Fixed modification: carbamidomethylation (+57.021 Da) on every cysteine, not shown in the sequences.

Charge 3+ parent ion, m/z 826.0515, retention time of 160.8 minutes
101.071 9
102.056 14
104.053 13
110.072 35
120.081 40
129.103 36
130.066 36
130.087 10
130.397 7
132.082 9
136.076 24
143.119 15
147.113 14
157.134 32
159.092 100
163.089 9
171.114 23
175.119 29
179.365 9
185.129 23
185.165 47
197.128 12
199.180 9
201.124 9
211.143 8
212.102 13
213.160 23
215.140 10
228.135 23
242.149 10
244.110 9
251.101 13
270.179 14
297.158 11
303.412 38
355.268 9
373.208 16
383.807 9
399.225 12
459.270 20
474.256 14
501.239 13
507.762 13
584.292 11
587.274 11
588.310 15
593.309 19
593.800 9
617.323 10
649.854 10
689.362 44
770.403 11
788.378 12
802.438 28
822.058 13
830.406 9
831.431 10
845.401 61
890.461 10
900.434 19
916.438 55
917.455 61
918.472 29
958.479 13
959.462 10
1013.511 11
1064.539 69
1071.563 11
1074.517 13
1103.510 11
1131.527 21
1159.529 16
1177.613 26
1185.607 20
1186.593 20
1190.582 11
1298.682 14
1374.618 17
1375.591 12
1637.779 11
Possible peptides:
1. APGAPDPAPGGWGWGWAGGGGWAGGAR - 0.90
Modifications: none
Molecular formula: C114H150N34O30
Calculated monoisotopic mass: 2475.1257 Da
Precursor mass error: +2.8 ppm
Share of listed intensity explained: 22%
Bond coverage: 10 of 26
Species: Homo sapiens
Neutral mass: 2475.133 Da
Residues the ladder does not order: A1-A4, P5-W12, W22-A26
Peak annotations: 159.092 imm W, 175.119 y1, 212.102 internal PGG, 297.158 b4, 617.323 y6, 788.378 y9, 845.401 y10, 916.438 y11, 1074.517 b12, 1131.527 b13, 1159.529 y13, 1374.618 b15
Apparently also in the isolation window: AITPPHPASQANIIFDITEGNLR, 3+, precursor 825.78. Ions: 185.129 b2, 459.270 y4, 588.310 y5, 689.362 y6, 802.438 y7, 1064.539 y9, 1071.563 b11, 1185.607 b12, 1298.682 b13

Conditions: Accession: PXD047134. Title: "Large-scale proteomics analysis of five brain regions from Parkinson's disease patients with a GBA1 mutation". Species: Homo sapiens. Conditions of this sample: material: brain tissue; clinical group: idiopathic Parkinson's disease. The peptides result from digestion with trypsin. Fragmentation by HCD; spectra measured on Q Exactive HF.